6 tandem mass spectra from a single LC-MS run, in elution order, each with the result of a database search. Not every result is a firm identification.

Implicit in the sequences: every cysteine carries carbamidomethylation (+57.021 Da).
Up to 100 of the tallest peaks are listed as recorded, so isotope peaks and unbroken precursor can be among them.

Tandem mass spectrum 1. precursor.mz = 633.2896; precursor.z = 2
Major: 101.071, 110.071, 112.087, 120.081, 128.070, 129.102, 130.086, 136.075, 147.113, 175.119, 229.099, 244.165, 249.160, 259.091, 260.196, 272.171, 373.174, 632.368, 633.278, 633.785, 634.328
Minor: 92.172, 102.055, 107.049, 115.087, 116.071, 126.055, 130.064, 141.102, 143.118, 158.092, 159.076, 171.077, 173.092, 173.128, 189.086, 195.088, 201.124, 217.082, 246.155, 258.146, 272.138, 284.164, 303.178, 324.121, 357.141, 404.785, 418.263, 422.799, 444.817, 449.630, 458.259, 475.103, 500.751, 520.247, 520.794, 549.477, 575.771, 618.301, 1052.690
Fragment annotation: none
Best candidate: no reliable match

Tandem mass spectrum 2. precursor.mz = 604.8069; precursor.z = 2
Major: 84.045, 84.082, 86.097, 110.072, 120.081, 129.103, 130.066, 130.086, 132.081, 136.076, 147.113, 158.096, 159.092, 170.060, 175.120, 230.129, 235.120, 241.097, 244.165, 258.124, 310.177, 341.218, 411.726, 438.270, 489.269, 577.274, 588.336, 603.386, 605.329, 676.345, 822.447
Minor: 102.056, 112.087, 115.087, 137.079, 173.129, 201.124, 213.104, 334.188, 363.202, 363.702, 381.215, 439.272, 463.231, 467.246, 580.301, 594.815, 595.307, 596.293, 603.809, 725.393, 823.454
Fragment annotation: 84.045 immonium E-H2O | 84.082 immonium K-NH3 | 102.056 immonium E | 110.072 immonium H | 129.103 y1-H2O | 130.086 y1-NH3 | 147.113 y1 | 159.092 immonium W | 230.129 a2 | 258.124 b2 | 334.188 PHV internal | 363.202 y6^2 | 363.702 y6^2+i | 411.726 y7^2 | 463.231 EPHV internal | 467.246 y8-H2O^2 | 489.269 y4 | 577.274 PHVEN internal | 588.336 y5 | 596.293 precursor-NH3^2 | 676.345 PHVENV internal | 725.393 y6 | 822.447 y7 | 823.454 y7+i
Best candidate: WAEPHVENVK 95%
Share of listed intensity explained: 53%; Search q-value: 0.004; Residues whose order the peaks leave open: W1-A2, E7-V9

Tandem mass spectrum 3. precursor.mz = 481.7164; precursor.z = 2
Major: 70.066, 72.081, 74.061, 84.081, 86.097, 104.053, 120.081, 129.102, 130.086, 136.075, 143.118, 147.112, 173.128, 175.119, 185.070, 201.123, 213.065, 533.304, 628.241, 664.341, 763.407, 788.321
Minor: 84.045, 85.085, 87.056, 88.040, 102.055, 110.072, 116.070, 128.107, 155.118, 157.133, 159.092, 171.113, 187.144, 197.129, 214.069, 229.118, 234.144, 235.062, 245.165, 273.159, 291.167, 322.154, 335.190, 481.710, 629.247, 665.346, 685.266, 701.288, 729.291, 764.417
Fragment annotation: none
Best candidate: none found

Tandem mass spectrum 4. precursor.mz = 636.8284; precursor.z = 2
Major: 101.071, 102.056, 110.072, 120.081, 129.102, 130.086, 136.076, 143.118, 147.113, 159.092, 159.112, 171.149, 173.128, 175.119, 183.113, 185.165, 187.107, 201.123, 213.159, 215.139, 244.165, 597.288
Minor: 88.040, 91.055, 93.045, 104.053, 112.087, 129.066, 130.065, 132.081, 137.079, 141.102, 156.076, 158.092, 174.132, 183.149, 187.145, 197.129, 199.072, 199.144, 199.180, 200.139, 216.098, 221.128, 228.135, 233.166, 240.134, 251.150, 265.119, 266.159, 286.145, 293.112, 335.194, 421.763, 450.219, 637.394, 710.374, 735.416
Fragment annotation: 88.040 immonium D | 120.081 immonium F | 129.102 y1-H2O | 130.086 y1-NH3 | 147.113 y1 | 173.128 a2 | 174.132 a2+i | 183.113 b2-H2O | 201.123 b2 | 335.194 y3 | 450.219 y4 | 597.288 y5 | 710.374 y6
Best candidate: SLNTFIFDSTK 85%
Share of listed intensity explained: 40%; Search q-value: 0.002; Residues whose order the peaks leave open: S1-L2, N3-F5, S9-T10

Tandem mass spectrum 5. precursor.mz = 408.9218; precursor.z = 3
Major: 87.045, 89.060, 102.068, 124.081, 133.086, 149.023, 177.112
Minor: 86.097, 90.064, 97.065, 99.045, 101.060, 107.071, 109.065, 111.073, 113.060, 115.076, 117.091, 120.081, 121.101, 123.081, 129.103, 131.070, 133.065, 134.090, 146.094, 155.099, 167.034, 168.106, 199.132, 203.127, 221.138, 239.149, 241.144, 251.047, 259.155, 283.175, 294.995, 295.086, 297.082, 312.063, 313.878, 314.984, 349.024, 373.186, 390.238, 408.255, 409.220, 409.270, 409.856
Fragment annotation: none
Best candidate: none found

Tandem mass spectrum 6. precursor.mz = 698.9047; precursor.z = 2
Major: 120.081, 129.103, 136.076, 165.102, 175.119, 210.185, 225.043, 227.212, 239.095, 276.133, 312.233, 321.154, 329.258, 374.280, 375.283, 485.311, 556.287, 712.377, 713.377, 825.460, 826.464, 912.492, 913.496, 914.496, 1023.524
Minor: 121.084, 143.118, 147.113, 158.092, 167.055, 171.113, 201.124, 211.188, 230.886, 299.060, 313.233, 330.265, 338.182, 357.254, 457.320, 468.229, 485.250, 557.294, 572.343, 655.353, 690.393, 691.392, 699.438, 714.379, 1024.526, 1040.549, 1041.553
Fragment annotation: 158.092 y1-NH3 | 175.119 y1 | 690.393 precursor-NH3^2 | 825.460 y7 | 826.464 y7+i | 912.492 y8 | 913.496 y8+i | 914.496 y8+2i
Best candidate: SRLKSHASEIIR 80%

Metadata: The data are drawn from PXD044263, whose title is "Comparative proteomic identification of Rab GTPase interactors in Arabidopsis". Sampled organism(s): Arabidopsis thaliana. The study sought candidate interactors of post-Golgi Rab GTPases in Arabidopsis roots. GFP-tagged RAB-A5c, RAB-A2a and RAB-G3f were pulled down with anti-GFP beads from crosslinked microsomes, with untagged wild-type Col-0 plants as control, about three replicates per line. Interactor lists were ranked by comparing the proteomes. Liquid-grown seedling roots treated with NAA; DTSSP crosslinking, microsome solubilisation in CHAPS, anti-GFP magnetic bead co-IP; short SDS-PAGE, in-gel trypsin digestion; C18 nanoLC 60 min gradient, Q Exactive HF, top-12 HCD. Conditions of this sample: strain: Col-0; material: roots; treatment: naphthyl acetic acid; dose: 5 µM; time: 3 days after treatment (17 days growth); medium: 0.3x Murashige and Skoog, 1% sucrose, liquid; extract: anti-GFP co-immunoprecipitation of crosslinked microsomes. Protein digestion was performed with trypsin.